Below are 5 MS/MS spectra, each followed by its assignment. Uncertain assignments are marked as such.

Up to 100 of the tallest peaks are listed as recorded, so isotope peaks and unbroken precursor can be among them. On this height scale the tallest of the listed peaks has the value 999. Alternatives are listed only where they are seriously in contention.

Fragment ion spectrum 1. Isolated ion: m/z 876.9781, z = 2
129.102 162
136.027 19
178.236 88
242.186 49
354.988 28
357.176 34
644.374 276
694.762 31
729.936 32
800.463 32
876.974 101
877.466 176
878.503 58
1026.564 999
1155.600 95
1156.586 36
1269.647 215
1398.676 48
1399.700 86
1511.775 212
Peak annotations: y(6) (644.37), y(8) +GV (800.46), y(10) +PE (1026.56), y(11) +E (1155.60), y(12) +N (1269.65), y(13) +E (1398.68), y(14) +L (1511.78), b(2) +IK (242.19), precursor 2+ (876.97), int. LEN (357.18)
Possible peptides: {"IKLENEPEGVPSTALR": "probable, 90%"}
Modified residues: none
Backbone bonds with an ion: 7 of 15
Source protein: cyclin-dependent kinase (LOC118270113, A0A2H1V8G8)

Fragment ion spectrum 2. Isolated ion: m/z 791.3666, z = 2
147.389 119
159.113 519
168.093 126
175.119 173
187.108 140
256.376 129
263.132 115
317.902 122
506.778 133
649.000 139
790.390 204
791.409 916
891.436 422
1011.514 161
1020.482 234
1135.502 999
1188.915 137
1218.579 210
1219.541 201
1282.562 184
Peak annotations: y(1) +R (175.12), y(7) (891.44), y(8) +E (1020.48), y(9) +D (1135.50), y(10) +M(ox) (1282.56), b(2) +SV (187.11), a(2) (159.11)
Possible peptides: {"SVLM(ox)DETFFTGYR": "secure, 99%"}
Modified residues: oxidation on M4
Backbone bonds with an ion: 6 of 12

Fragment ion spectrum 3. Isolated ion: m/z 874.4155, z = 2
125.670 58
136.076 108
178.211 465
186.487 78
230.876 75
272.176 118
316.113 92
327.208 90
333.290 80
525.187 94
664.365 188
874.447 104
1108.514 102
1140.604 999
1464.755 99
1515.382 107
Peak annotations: y(6) (664.37), y(10) (1140.60), b(3) +EAD (316.11), imm. Y (136.08)
Possible peptides: {"EADYEPELHPGVTYK": "uncertain, 60%", "anything else": "uncertain, 40%"}

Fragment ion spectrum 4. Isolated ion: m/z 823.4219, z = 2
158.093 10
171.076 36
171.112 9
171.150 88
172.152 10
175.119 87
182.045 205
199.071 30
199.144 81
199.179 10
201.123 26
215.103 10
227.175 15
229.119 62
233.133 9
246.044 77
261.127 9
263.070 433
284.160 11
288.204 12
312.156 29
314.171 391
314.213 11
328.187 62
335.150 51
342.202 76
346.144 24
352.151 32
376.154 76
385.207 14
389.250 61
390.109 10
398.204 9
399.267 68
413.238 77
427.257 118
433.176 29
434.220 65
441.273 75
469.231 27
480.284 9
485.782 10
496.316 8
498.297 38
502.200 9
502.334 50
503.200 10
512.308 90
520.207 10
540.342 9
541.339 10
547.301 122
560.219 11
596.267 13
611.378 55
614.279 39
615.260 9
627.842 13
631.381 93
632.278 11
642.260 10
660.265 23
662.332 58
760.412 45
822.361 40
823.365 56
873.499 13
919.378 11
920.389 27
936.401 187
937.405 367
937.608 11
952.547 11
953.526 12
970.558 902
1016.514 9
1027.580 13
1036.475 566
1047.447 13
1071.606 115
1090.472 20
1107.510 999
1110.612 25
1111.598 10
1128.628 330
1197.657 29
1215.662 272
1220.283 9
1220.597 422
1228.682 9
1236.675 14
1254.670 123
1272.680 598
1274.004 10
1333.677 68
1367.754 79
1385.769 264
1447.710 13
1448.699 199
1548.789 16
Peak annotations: y(1) +R (175.12), y(2) +C(cam) (335.15), y(3) +V (434.22), y(4) +I (547.30), y(5) +D (662.33), y(7) +NC(cam) (936.40), y(12) (1447.71), b(2) +VV (199.14), b(3) +D (314.17), b(4) +L (427.26), b(5) +L (540.34), b(6) +A (611.38), y(1)-NH3 (158.09), y(7)-NH3 (919.38), a(2) (171.15), a(2) 13C (172.15)
Possible peptides: {"VVDLLAVNC(cam)DIVC(cam)R": "probable, 90%"}
Modified residues: carbamidomethylation on C9 and carbamidomethylation on C13
Backbone bonds with an ion: 11 of 13
Source protein: Adenylosuccinate synthetase (LOC118275336, A0A2H1W6Y8)

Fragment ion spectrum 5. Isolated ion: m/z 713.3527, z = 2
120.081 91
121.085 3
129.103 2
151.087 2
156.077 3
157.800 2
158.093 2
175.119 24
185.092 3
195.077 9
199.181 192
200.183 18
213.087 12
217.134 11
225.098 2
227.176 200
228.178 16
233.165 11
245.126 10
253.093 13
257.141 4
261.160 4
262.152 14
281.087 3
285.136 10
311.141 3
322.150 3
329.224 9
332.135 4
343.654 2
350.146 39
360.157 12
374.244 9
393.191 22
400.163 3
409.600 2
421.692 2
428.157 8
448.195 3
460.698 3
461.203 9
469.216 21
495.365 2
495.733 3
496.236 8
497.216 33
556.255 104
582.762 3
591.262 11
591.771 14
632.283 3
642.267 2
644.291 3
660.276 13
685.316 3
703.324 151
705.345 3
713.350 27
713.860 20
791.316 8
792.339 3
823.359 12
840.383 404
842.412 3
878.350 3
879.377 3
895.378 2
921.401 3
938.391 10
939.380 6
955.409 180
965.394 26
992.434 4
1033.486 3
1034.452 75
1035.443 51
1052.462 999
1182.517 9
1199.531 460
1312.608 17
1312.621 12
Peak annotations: y(1) +R (175.12), y(2) +S (262.15), y(3) +M (393.19), y(4) +Y (556.26), y(5) +F (703.32), y(6) +H (840.38), y(7) +D (955.41), y(8) +P (1052.46), y(9) +F (1199.53), y(10) +L (1312.61), b(2) +LL (227.18), b(3) +F (374.24), y(1)-NH3 (158.09), y(2)-NH3 (245.13), y(5)-H2O (685.32), y(5)-NH3 2+ (343.65), y(6)-NH3 (823.36), y(7)-NH3 (938.39), y(8)-H2O (1034.45), y(9)-H2O 2+ (591.26), a(2) (199.18), precursor 2+ (713.35), int. PD-CO (185.09), int. PD (213.09), int. DH-CO (225.10), int. LF-CO (233.17), int. DH (253.09), int. HF-CO (257.14), int. LF (261.16), int. HF (285.14), int. FY (311.14), int. PDH (350.15), int. FPD (360.16), int. DHF (400.16), int. HFY (448.20), int. FPDH (497.22), int. PDHFY (660.28), int. PDHFYM (791.32), imm. F (120.08), imm. F 13C (121.09), a(2) 13C (200.18), b(2) 13C (228.18)
Possible peptides: {"LLFPDHFYMSR": "secure, 99%"}
Modified residues: none
Backbone bonds with an ion: 10 of 10
Source protein: protein-serine/threonine phosphatase (LOC113504717, A0A7E5WQA3)

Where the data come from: Species listed for the study: Spodoptera frugiperda and Trichoplusia ni. The protease here was trypsin. Multiply charged fragments may be listed at their singly charged m/z, since the data were charge-deconvoluted.